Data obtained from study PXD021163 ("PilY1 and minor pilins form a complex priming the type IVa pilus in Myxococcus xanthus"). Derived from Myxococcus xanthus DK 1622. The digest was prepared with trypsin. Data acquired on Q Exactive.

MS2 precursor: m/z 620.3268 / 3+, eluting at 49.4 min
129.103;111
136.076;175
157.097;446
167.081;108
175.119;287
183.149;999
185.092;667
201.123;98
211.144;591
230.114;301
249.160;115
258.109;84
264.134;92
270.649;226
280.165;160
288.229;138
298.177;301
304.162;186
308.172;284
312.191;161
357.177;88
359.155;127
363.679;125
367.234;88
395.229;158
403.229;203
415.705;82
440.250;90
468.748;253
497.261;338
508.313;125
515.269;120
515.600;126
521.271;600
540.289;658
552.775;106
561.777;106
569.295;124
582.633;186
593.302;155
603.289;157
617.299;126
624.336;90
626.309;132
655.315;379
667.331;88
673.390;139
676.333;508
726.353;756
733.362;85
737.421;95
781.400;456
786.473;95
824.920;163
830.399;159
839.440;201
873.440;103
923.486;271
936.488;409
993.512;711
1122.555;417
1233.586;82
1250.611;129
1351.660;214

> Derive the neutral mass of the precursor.
A neutral mass of 1857.959 Da follows from (m/z − 1.00728) × 3.

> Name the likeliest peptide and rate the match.
IPSPITQEGPIADHVER, 99%

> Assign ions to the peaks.
157.097 is internal PS-CO | 167.081 is internal PS-H2O | 175.119 is y1 | 183.149 is a2 | 185.092 is internal PS | 211.144 is b2 | 230.114 is internal TQ | 258.109 is internal QE | 270.649 is y4++ | 280.165 is b3-H2O | 298.177 is b3 | 304.162 is y2 | 312.191 is internal PIT | 359.155 is internal TQE | 363.679 is y6++ | 367.234 is a4 | 395.229 is b4 | 403.229 is y3 | 440.250 is internal PITQ | 468.748 is y8++ | 497.261 is y9++ | 508.313 is b5 | 521.271 is y14+++ | 540.289 is y4 | 552.775 is y10-H2O++ | 561.777 is y10++ | 569.295 is internal PITQE | 582.633 is y16+++ | 617.299 is y11-NH3++ | 624.336 is internal PSPITQ | 655.315 is y5 | 667.331 is y12-H2O++ | 676.333 is y12++ | 726.353 is y6 | 737.421 is b7 | 781.400 is y14++ | 824.920 is y15++ | 839.440 is y7 | 873.440 is y16++ | 923.486 is b9 | 936.488 is y8 | 993.512 is y9 | 1122.555 is y10 | 1233.586 is y11-NH3 | 1250.611 is y11 | 1351.660 is y12